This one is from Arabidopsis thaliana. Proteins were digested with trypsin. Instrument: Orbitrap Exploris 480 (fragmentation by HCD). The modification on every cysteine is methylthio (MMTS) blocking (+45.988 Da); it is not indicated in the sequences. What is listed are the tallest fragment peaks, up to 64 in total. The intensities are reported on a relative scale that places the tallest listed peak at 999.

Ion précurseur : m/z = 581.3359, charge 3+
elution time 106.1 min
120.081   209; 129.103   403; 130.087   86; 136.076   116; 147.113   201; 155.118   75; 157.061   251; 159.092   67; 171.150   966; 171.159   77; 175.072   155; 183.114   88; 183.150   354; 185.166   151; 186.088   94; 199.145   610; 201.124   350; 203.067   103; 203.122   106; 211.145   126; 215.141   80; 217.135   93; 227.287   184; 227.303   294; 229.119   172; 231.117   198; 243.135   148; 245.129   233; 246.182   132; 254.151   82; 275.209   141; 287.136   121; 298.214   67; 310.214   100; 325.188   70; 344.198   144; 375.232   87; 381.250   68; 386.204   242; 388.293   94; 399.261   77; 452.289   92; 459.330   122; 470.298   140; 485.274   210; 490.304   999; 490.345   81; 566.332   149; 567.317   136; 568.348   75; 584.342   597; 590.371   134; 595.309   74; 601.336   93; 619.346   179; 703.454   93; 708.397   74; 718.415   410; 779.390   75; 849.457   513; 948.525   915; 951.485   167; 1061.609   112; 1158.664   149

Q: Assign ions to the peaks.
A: 147.113 y1 +K, 246.182 y2 +V, 490.304 y4 +PF, 619.346 y5 +E, 718.415 y6 +V, 849.457 y7 +M, 948.525 y8 +V, 1061.609 y9 +I, 1158.664 y10 +P, 199.145 b2 +VV, 298.214 b3 +V, 399.261 b4 +T, 470.298 b5 +A, 584.342 b6 +N, 129.103 y1-H2O, 130.087 y1-NH3, 601.336 y5-H2O, 381.250 b4-H2O, 452.289 b5-H2O, 566.332 b6-H2O, 567.317 b6-NH3, 171.150 a2, 183.114 VT-H2O internal, 183.150 PI-CO internal, 186.088 AN internal, 201.124 VT internal, 203.122 VM-CO internal, 211.145 PI internal, 217.135 PF-CO internal, 229.119 VE internal, 231.117 VM internal, 245.129 PF internal, 287.136 TAN internal, 310.214 PIV internal, 325.188 NPI internal, 344.198 PFV internal, 386.204 VTAN internal, 120.081 imm. F

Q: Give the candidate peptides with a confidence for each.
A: VVVTANPIVMVEPFVK
P(correct): 0.99

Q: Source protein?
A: Glycerol-3-phosphate 2-O-acyltransferase 4 (GPAT4, Q9LMM0), residues 126 to 141.